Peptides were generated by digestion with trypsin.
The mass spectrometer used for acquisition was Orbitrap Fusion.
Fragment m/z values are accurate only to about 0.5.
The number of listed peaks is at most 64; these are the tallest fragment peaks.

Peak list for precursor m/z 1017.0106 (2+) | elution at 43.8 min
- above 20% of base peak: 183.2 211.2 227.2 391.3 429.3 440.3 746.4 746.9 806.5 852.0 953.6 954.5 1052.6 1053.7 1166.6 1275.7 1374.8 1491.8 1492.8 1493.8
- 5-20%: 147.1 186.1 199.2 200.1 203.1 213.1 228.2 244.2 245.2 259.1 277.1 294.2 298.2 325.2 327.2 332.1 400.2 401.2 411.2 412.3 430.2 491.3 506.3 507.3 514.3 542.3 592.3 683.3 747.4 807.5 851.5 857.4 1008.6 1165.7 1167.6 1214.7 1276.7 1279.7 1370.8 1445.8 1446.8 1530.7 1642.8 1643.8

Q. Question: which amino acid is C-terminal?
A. Residue: lysine (K).

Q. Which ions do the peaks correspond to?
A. 147.1 is y1 +K, 491.3 is y4 +TNE, 592.3 is y5 +T, 806.5 is y7 +TL, 953.6 is y8 +F, 1052.6 is y9 +V, 1165.7 is y10 +I, 1279.7 is y11 +N, 1491.8 is y13 +PD, 746.4 is y13^2, 203.1 is b2 +SD, 332.1 is b3 +E, 429.3 is b4 +P, 542.3 is b5 +L, 1643.8 is b15, 259.1 is y2-17, 186.1 is b2-17, 411.2 is b4-18, 514.3 is a5, 851.5 is b8-17 or y15^2, 807.5 is y7 iso1, 954.5 is y8 iso1, 1053.7 is y9 iso1

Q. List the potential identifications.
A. SDEPLPDNIVFTLTTNEK
How sure: high, 99%

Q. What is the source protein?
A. PEFG-CTERM sorting domain-containing protein (Nmar_1684, A9A2Q3), residues 298 to 315.